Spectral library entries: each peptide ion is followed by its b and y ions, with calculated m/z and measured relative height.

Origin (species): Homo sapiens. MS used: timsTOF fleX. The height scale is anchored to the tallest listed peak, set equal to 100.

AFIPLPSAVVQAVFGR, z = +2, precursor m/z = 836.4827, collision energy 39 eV
	1243.716=30 (y12)
	1130.632=49 (y11)
	1123.651=42 (b11)
	1033.579=14 (y10)
	995.592=27 (b10)
	946.547=100 (y9)
	896.524=37 (b9)
	875.510=48 (y8)
	776.441=11 (y7)

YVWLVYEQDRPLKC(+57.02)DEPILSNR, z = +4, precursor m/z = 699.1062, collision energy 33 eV
	1173.099=47 (y19(2+))
	1116.557=100 (y18(2+))
	1103.515=34 (y9)
	1067.023=71 (y17(2+))
	985.492=74 (y16(2+))
	943.484=16 (y8)
	920.970=34 (y15(2+))
	856.941=82 (y14(2+))

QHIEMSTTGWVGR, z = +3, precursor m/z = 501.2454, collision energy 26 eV
	1171.520=22 (b10)
	928.419=53 (b8)
	863.437=100 (y8)
	827.372=13 (b7)
	675.357=48 (y6)

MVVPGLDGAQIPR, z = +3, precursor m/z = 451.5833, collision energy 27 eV
	1023.558=23 (y10)
	968.487=46 (b10)
	926.505=64 (y9)
	869.484=34 (y8)
	769.391=92 (b8)
	756.400=100 (y7)
	712.370=41 (b7)

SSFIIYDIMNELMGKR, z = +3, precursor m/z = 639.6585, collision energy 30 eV
	1091.570=32 (y9)
	978.486=100 (y8)
	871.952=29 (y14(2+))
	871.928=27 (b15(2+))
	847.445=41 (y7)
	798.418=34 (y13(2+))

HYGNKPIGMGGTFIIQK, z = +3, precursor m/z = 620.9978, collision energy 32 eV
	1051.560=73 (y10)
	998.488=42 (b9)
	994.539=39 (y9)
	867.447=100 (b8)
	863.499=98 (y8)
	862.464=81 (y16(2+))
	810.426=17 (b7)

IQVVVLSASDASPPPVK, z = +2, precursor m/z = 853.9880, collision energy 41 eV
	1168.621=36 (y12)
	1083.604=93 (b11)
	1055.537=100 (y11)
	968.505=91 (y10)
	897.468=43 (y9)
	624.372=17 (y6)

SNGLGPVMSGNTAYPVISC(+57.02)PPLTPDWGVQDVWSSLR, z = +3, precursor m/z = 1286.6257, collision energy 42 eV
	1447.696=36 (y12)
	1186.552=30 (b13)
	1146.590=65 (y10)
	1100.528=50 (y19(2+))
	1089.569=45 (y9)
	1057.012=45 (y18(2+))
	990.500=42 (y8)
	976.997=100 (y17(2+))
	928.471=23 (y16(2+))

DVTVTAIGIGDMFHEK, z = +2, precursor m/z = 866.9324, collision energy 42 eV
	1217.598=40 (y11)
	1146.561=91 (y10)
	1033.477=100 (y9)
	976.456=21 (y8)
	927.515=40 (b10)
	870.493=18 (b9)
	863.372=46 (y7)

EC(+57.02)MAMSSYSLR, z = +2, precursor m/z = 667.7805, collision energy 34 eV
	1205.511=38 (y10)
	1045.480=95 (y9)
	914.440=44 (y8)
	843.403=74 (y7)
	710.231=100 (b6)

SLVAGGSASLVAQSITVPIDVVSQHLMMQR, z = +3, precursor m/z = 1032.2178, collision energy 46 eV
	1226.656=43 (y22(2+))
	1126.598=50 (y20(2+))
	1077.064=100 (y19(2+))
	1041.545=22 (y18(2+))
	1030.492=43 (y8)
	942.525=34 (b11)
	934.000=11 (y16(2+))
	877.458=34 (y15(2+))